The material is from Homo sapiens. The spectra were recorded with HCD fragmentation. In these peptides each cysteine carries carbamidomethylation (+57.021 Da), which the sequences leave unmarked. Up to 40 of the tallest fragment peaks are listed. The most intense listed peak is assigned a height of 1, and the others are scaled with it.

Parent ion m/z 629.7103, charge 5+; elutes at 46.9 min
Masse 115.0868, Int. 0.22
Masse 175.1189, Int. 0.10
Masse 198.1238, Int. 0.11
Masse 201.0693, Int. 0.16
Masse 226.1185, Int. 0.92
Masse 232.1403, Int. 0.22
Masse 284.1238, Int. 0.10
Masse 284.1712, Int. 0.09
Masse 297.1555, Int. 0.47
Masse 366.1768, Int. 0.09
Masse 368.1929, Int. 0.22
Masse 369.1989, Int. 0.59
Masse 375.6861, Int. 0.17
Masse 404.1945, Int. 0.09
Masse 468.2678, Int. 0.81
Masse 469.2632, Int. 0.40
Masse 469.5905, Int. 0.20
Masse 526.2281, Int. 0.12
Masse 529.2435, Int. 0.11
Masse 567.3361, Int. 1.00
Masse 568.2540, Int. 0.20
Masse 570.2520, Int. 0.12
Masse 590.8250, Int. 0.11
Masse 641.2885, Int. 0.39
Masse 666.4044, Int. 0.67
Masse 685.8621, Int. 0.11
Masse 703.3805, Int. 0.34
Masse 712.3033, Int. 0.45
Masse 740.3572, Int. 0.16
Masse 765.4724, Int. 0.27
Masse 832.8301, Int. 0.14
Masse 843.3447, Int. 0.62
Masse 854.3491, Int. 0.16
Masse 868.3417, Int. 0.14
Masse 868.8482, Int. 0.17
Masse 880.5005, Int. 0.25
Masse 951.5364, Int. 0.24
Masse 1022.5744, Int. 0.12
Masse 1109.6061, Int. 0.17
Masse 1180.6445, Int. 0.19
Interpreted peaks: 175.1189 is y1+ | 198.1238 is internal-PQ-CO | 226.1185 is internal-PQ | 232.1403 is y2+ | 284.1712 is y5++ | 297.1555 is internal-PQA | 368.1929 is internal-PQAA | 369.1989 is y3+ | 468.2678 is y4+ | 567.3361 is y5+ | 590.8250 is y12++ | 666.4044 is y6+ | 703.3805 is y14++ | 765.4724 is y7+ | 880.5005 is y8+ | 951.5364 is y9+ | 1022.5744 is y10+ | 1109.6061 is y11+ | 1180.6445 is y12+
Rank 1: [Acetyl]-PADSGWMPQAAPCLSGAPQASAADVVVVHGR
Assignment confidence: very likely, 90%
Next best: none
Molecular formula: C135H210N40O43S2; Calculated monoisotopic mass: 3143.4917 Da; Source protein: 3-ketoacyl-CoA thiolase, peroxisomal (ACAA1, P09110); Position in protein: 14-44; Species: Homo sapiens; Observed mass: 3143.515 Da; Stretches of unproven order: P1-A17, P18-Q19